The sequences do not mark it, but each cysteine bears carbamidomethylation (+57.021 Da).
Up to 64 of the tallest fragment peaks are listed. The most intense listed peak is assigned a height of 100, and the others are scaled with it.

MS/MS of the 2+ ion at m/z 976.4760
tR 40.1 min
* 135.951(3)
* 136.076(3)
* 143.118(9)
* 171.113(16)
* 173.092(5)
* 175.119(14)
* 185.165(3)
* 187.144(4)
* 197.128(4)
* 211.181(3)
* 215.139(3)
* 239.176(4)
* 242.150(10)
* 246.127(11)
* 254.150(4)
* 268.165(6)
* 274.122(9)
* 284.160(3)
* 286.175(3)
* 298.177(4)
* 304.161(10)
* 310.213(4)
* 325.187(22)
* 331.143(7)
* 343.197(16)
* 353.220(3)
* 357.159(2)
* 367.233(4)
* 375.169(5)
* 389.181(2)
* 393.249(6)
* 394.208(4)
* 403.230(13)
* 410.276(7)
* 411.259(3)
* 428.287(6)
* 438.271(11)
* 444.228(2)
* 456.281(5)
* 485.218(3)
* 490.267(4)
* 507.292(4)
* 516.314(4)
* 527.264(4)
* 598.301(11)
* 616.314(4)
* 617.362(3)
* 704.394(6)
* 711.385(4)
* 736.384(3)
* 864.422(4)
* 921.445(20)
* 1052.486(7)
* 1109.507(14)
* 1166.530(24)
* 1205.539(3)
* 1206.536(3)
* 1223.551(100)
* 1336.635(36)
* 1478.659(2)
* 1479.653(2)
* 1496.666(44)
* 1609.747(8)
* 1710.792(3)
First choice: GLATLCIGGGMGCSTIVER
Posterior probability: 0.99
Mods: only the fixed ones; Intensity explained: 86%; Order not fixed by the main ion series: G1-L2
Fragment annotation:
  175.119 y1
  304.161 y2
  403.230 y3
  516.314 y4
  617.362 y5
  704.394 y6
  864.422 y7
  921.445 y8
  1052.486 y9
  1109.507 y10
  1166.530 y11
  1223.551 y12
  1336.635 y13
  1496.666 y14
  1609.747 y15
  1710.792 y16
  171.113 b2
  242.150 b3
  343.197 b4
  456.281 b5
  616.314 b6
  1205.539 y12-H2O
  1478.659 y14-H2O
  325.187 b4-H2O
  438.271 b5-H2O
  598.301 b6-H2O
  711.385 b7-H2O
  143.118 a2
  428.287 a5
  173.092 internal AT
  187.144 internal TL-CO
  197.128 internal TL-H2O
  215.139 internal TL
  246.127 internal LC-CO
  268.165 internal LAT-H2O
  274.122 internal LC
  286.175 internal LAT
  331.143 internal CIG
  357.159 internal TLC-H2O
  375.169 internal TLC
  444.228 internal LCIG
  1206.536 y12-H2O iso1
  1479.653 y14-H2O iso1

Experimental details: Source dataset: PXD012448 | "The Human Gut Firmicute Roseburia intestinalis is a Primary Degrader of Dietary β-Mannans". Derived from Roseburia intestinalis L1-82. Sample conditions: strain: L1-82; genome: PRJNA30005; medium: YCFA with 0.5% acetylated galactoglucomannan; time: mid-exponential phase. Digest: trypsin. Instrument used: Q Exactive. Fragmentation used: HCD.